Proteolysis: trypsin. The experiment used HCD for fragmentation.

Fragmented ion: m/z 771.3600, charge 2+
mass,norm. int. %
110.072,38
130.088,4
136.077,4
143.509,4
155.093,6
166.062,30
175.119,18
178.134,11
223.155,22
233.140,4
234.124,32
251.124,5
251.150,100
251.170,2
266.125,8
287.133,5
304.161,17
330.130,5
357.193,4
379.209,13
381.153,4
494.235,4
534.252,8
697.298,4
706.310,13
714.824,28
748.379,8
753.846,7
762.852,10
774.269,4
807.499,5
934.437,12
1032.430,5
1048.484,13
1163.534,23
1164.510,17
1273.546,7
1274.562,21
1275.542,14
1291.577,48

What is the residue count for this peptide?
Peptide length = 13 residues.

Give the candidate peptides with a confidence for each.
1. LHQDNGETITEER [strong]

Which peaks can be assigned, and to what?
110.072,H immonium
175.119,y1
223.155,a2
233.140,b2-18
251.150,b2
266.125,HQ internal
287.133,y2-17
304.161,y2
379.209,b3
381.153,HQD internal
494.235,b4
534.252,y4
706.310,y12-17(2+)
714.824,y12(2+)
748.379,y6
762.852,p-17(2+)
934.437,y8
1048.484,y9
1163.534,y10
1273.546,y11-18
1274.562,y11-17
1291.577,y11